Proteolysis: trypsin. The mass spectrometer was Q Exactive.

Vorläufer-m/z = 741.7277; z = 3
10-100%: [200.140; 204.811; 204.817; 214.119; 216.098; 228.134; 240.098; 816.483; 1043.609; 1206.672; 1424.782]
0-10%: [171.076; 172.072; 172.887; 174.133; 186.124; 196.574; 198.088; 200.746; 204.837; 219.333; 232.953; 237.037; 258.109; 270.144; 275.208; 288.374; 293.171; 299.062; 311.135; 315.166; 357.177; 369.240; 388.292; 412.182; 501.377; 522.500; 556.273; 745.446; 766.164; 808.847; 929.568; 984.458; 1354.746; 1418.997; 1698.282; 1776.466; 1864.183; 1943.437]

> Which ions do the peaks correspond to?
275.208 y2 +KK, 388.292 y3 +L, 501.377 y4 +I, 745.446 y6 +ED, 816.483 y7 +A, 929.568 y8 +L, 1043.609 y9 +N, 1206.672 y10 +Y, 1424.782 y12 +AF, 216.098 b2 +TN, 315.166 b3 +V, 198.088 b2-H2O, 412.182 b4-NH3, 186.124 int NV-CO, 200.140 int NI-CO, 214.119 int NV, 228.134 int NI, 240.098 int EQ-H2O, 258.109 int EQ, 357.177 int NIE

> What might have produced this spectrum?
TNVNIEQAFYNLAEDILKK, 99%